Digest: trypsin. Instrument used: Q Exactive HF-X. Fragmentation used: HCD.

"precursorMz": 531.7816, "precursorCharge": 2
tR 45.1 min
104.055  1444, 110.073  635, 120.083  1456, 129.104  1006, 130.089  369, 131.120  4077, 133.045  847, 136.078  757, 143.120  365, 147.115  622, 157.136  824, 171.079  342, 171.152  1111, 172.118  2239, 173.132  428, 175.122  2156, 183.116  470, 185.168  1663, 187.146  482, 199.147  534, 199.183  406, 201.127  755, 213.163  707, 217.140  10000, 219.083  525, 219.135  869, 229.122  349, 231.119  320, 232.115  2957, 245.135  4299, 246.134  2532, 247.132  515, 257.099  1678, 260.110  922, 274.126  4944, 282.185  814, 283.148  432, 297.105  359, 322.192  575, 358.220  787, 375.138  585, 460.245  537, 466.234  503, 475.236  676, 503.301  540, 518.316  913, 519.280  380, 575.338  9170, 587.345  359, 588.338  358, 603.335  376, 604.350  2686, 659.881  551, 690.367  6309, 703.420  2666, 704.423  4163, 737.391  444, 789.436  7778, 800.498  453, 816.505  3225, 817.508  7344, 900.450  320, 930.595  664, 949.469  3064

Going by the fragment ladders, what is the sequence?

With a charge of 2+, the precursor at m/z 531.7816 amounts to 1061.549 Da as a neutral molecule.

y ions in order from the C-terminus, measured from water plus a proton (19.018):
y1 175.122: +156.104 = R
y2 322.192: +147.070 = F
y4 518.316: +196.124 = a gap that could be P + V
y5 575.338: +57.022 = G
y6 690.367: +115.029 = D
y7 789.436: +99.069 = V
y8 949.469: +160.033 = C(+57.02)
Last y -> MH+ (whole peptide): 113.09 = L/I

From these steps alone: LC[Carbamidomethyl]VDG<196.124>FR. Read L as L or I.

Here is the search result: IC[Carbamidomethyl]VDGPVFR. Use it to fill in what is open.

PV weighs 196.121, for the gap of 196.124.
Total: 1061.533 Da calculated, 1061.549 Da from the precursor.

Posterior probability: 99%
Peak identities: {"y1": 175.12, "y2": 322.19, "y4": 518.32, "y5": 575.34, "y6": 690.37, "y7": 789.44, "y8": 949.47, "y8^2+": 475.24, "b2": 274.13, "y8-H2O^2+": 466.23, "a2": 246.13, "int(C[Carbamidomethyl]VD)": 375.14, "immonium F": 120.08, "immonium C(cam)": 133.05}
Likely also present: MIIVTNTIR (2+), giving b2 245.14, b3 358.22, y4 503.30, y5 604.35, y6 703.42, y7 816.51